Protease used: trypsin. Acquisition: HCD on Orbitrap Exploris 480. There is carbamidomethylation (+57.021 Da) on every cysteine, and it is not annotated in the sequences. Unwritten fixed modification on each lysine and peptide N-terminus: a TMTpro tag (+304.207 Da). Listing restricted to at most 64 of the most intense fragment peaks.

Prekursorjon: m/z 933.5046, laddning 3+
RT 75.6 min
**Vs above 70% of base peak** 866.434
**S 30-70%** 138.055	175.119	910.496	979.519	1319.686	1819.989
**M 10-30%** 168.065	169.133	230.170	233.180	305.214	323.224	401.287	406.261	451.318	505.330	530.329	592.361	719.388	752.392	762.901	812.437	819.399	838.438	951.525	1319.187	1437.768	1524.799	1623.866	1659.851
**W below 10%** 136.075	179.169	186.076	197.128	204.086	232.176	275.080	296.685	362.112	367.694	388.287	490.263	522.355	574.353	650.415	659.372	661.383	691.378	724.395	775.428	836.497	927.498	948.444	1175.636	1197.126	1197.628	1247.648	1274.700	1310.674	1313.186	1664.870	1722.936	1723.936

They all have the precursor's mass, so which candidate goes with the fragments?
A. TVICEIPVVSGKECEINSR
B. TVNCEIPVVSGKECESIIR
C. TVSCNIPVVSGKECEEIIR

TVSCNIPVVSGKECEEIIR, candidate C. The b and y ions that match come to 4 for A, 5 for B and 24 for C.

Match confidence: high, 99%
Assigned peaks: PV-CO internal 169.133, y1 175.119, PV internal 197.128, CN internal 275.080, tag ion 305.214, SCN internal 362.112, y3 401.287, b1 406.261, b2 505.330, y4 530.329, b3-H2O 574.353, b3 592.361, y5 659.372, y9^2 719.388, a4 724.395, b4 752.392, y10^2 762.901, y11^2 812.437, y6 819.399, a5 838.438, b5 866.434, y13^2 910.496, precursor-H2O^3 927.498, y7 948.444, a6 951.525, b6 979.519, b8 1175.636, y18^2 1197.126, y18^2 iso1 1197.628, b17-NH3^2 1247.648, b9 1274.700, y9 1437.768, y10 1524.799, y11 1623.866, y12 1722.936, y12 iso1 1723.936, y13 1819.989